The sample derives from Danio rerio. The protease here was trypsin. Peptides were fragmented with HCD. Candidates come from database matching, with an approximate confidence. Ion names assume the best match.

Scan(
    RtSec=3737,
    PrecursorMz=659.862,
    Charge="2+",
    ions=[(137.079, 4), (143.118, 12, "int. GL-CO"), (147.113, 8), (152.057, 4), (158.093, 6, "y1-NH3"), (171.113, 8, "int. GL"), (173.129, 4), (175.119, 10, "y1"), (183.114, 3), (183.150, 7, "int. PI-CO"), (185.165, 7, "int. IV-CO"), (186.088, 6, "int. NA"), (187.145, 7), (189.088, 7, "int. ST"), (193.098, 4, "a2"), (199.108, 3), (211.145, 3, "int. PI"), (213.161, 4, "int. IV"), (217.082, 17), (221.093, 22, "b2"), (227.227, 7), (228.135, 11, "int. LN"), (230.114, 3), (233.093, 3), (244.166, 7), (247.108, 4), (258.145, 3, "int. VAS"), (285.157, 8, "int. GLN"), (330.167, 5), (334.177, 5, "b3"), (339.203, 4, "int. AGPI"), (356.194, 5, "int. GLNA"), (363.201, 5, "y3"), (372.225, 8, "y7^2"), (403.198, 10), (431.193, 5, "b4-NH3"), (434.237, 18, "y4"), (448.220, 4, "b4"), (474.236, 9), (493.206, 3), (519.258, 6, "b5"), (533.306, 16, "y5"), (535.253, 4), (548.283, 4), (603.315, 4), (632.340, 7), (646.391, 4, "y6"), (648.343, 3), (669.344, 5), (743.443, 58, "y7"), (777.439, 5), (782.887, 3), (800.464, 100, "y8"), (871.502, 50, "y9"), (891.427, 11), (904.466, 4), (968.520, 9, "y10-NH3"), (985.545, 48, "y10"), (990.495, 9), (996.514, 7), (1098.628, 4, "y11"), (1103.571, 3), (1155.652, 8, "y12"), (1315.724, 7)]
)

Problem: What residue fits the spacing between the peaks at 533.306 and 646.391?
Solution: They sit 113.085 apart, and that matches leucine or isoleucine (L/I) (residue mass 113.084).

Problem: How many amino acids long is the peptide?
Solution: The peptide is 13 residues long.

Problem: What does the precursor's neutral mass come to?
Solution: With 1.00728 as the proton mass, (m/z − 1.00728) × 2 = 1317.709 Da.

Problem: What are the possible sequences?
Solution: YGLNAGPIVASTR
Probability correct: 0.99
Next best: none

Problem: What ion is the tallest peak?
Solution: The m/z 800.464 peak is y8, meaning the last 8 residues (GPIVASTR), charge 1+.

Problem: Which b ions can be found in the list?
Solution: b2, b3, b4 and b5.